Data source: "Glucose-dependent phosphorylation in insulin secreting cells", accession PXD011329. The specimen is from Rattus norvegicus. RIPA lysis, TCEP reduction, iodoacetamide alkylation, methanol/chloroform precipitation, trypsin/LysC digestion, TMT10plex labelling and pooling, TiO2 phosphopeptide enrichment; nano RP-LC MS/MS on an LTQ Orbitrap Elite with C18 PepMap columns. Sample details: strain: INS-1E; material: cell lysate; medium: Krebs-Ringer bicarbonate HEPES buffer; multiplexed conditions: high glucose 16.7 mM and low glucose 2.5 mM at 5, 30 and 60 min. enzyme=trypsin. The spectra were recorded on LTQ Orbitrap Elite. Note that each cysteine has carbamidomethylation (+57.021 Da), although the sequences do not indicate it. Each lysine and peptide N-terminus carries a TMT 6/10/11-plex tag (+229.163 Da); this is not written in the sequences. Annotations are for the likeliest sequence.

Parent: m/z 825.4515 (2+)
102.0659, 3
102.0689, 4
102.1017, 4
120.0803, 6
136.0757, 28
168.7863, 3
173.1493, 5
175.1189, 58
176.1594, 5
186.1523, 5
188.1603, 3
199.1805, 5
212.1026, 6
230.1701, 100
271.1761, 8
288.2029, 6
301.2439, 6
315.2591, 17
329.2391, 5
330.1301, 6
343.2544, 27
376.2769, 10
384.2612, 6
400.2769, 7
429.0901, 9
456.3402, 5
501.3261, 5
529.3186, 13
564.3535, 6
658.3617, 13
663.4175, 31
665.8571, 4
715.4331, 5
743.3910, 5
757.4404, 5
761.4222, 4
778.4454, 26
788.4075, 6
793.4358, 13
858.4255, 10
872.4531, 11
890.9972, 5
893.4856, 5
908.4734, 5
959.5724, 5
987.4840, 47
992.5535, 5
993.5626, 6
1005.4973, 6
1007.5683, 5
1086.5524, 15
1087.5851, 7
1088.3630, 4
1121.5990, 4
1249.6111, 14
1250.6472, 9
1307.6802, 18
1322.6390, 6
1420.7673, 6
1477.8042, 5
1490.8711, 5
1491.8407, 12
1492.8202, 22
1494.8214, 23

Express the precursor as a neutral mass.
With 1.00728 as the proton mass, (m/z − 1.00728) × 2 = 1648.888 Da.

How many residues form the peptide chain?
Residues: 12.

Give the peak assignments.
175.1189 y1 | 288.2029 y2 | 564.3535 y4 | 663.4175 y5 | 778.4454 y6 | 893.4856 y7 | 992.5535 y8 | 1121.5990 y9 | 343.2544 b1 | 400.2769 b2 | 529.3186 b3 | 658.3617 b4 | 757.4404 b5 | 872.4531 b6 | 987.4840 b7 | 1086.5524 b8 | 1249.6111 b9 | 271.1761 y2-NH3 | 384.2612 y3-NH3 | 761.4222 y6-NH3 | 315.2591 a1 | 501.3261 a3 | 330.1301 internal VDD | 136.0757 immonium Y | 230.1701 whole tag | 993.5626 y8 M+1

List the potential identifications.
LGEEVDDVYLIR [very high]

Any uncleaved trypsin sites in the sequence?
None present.

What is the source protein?
G-rich sequence factor 1 (Grsf1, A0A8I6G4I5), residues 287 to 298.